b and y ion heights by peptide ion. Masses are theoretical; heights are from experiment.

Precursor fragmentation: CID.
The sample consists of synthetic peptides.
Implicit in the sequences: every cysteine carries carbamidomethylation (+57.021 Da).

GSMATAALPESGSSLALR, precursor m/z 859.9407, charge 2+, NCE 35
    519.22=1 <b6>
    559.36=1 <y5>
    590.26=5 <b7>
    703.34=25 <b8>
    790.44=2 <y8>
    1016.54=100 <y10>
    1129.62=16 <y11>
    1200.66=10 <y12>
    1271.70=4 <y13>
    1372.74=2 <y14>
    1431.68=1 <b16>
    1544.76=1 <b17>

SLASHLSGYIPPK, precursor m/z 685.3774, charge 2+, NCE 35
    244.17=11 <y2>
    272.16=1 <b3>
    341.22=72 <y3>
    359.19=2 <b4>
    381.21=1 <y7++>
    437.76=1 <y8++>
    454.30=6 <y4>
    458.73=1 <b9++>
    496.25=8 <b5>
    506.28=11 <y9++>
    515.27=3 <b10++>
    549.80=17 <y10++>
    563.80=4 <b11++>
    585.32=17 <y11++>
    609.34=16 <b6>
    612.32=2 <b12++>
    617.37=2 <y5>
    641.86=6 <y12++>
    674.39=8 <y6>
    696.37=4 <b7>
    753.39=1 <b8>
    761.42=28 <y7>
    874.50=25 <y8>
    916.45=18 <b9>
    1011.56=19 <y9>
    1029.54=100 <b10>
    1098.59=6 <y10>
    1126.59=6 <b11>
    1169.63=6 <y11>
    1223.64=3 <b12>

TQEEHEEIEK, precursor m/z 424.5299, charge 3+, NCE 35
    147.11=6 <y1>
    195.12=10 <y3++>
    230.11=26 <b2>
    276.16=2 <y2>
    313.13=8 <b5++>
    324.17=3 <y5++>
    359.16=6 <b3>
    377.65=6 <b6++>
    389.24=4 <y3>
    392.70=16 <y6++>
    442.18=4 <b7++>
    457.22=14 <y7++>
    498.72=3 <b8++>
    518.28=4 <y4>
    521.74=100 <y8++>
    563.24=8 <b9++>
    585.77=34 <y9++>
    647.32=10 <y5>
    784.38=2 <y6>
    883.34=1 <b7>
    996.43=2 <b8>

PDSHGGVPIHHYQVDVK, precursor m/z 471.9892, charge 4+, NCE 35
    147.11=1 <y1>
    213.09=1 <b2>
    219.09=1 <b4++>
    246.18=20 <y2>
    247.60=3 <b5++>
    276.11=2 <b6++>
    325.65=6 <b7++>
    374.17=2 <b8++>
    378.85=2 <b11+++>
    412.56=9 <y10+++>
    433.21=2 <b12+++>
    437.18=1 <b4>
    444.73=5 <y7++>
    445.58=2 <y11+++>
    460.28=2 <y4>
    475.89=5 <b13+++>
    499.25=5 <b10++>
    508.92=2 <b14+++>
    513.26=3 <y8++>
    547.26=100 <b15+++>
    551.22=2 <b6>
    558.29=2 <y15+++>
    567.78=2 <b11++>
    569.80=1 <y9++>
    596.63=6 <y16+++>
    618.33=11 <y10++>
    649.31=1 <b12++>
    650.29=6 <b7>
    713.34=3 <b13++>
    724.89=3 <y13++>
    751.40=2 <y6>
    762.87=1 <b14++>
    820.38=2 <b15++>

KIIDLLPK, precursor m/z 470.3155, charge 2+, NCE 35
    147.11=3 <y1>
    242.19=9 <b2>
    244.17=70 <y2>
    355.27=7 <b3>
    357.25=13 <y3>
    397.26=2 <b7++>
    406.27=2 <y7++>
    583.38=6 <b5>
    585.36=17 <y5>
    696.47=47 <b6>
    698.44=100 <y6>
    793.52=3 <b7>
    811.53=86 <y7>

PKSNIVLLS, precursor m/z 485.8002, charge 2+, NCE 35
    219.13=24 <y2>
    226.15=4 <b2>
    313.19=3 <b3>
    332.22=10 <y3>
    376.74=35 <b7++>
    427.23=3 <b4>
    431.29=13 <y4>
    433.28=76 <b8++>
    540.31=24 <b5>
    639.38=44 <b6>
    745.45=1 <y7>
    752.47=100 <b7>
    865.55=14 <b8>

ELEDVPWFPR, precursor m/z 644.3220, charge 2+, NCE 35
    243.13=1 <b2>
    272.17=7 <y2>
    372.18=1 <b3>
    419.24=6 <y3>
    487.20=2 <b4>
    523.26=2 <y8++>
    586.27=27 <b5>
    605.32=2 <y4>
    702.37=100 <y5>
    801.44=4 <y6>
    869.40=2 <b7>
    916.47=5 <y7>
    1016.47=5 <b8>
    1045.51=5 <y8>

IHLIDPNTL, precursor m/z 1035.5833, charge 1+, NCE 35
    364.23=34 <b3>
    444.25=16 <y4>
    477.32=16 <b4>
    559.27=11 <y5>
    592.35=100 <b5>
    672.36=5 <y6>
    689.40=2 <b6>
    785.44=15 <y7>
    803.44=12 <b7>
    904.49=29 <b8>
    922.50=30 <y8>

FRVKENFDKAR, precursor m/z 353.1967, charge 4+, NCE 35
    123.58=2 <y2++>
    175.12=33 <y1>
    187.63=31 <y3++>
    202.13=2 <b3++>
    212.79=3 <y5+++>
    220.80=2 <b5+++>
    245.14=13 <y4++>
    246.16=100 <y2>
    266.17=14 <b4++>
    293.82=3 <y7+++>
    304.18=45 <b2>
    307.84=12 <b7+++>
    318.68=14 <y5++>
    330.70=29 <b5++>
    336.51=14 <y8+++>
    369.54=9 <y9+++>
    374.25=43 <y3>
    375.70=37 <y6++>
    387.72=19 <b6++>
    388.88=12 <b9+++>
    403.25=31 <b3>
    412.56=20 <b10+++>
    421.57=26 <y10+++>
    440.22=28 <y7++>
    461.25=17 <b7++>
    489.28=27 <y4>
    504.27=33 <y8++>
    518.76=57 <b8++>
    531.34=17 <b4>
    553.80=3 <y9++>
    582.81=7 <b9++>
    618.33=2 <b10++>
    636.35=3 <y5>
    660.38=2 <b5>

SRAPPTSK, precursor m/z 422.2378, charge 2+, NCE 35
    147.11=36 <y1>
    234.14=55 <y2>
    244.14=41 <b2>
    255.15=9 <b5++>
    265.15=9 <y5++>
    300.67=14 <y6++>
    305.67=14 <b6++>
    315.18=86 <b3>
    335.19=23 <y3>
    349.19=41 <b7++>
    378.72=50 <y7++>
    432.25=27 <y4>
    509.28=50 <b5>
    529.30=45 <y5>
    600.34=41 <y6>
    610.33=100 <b6>
    697.36=100 <b7>

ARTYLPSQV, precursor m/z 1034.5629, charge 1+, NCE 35
    329.19=7 <b3>
    333.18=5 <y3>
    430.23=100 <y4>
    492.26=13 <b4>
    543.31=26 <y5>
    605.34=60 <b5>
    702.39=4 <b6>
    789.43=20 <b7>
    807.42=11 <y7>
    917.48=89 <b8>
    963.53=5 <y8>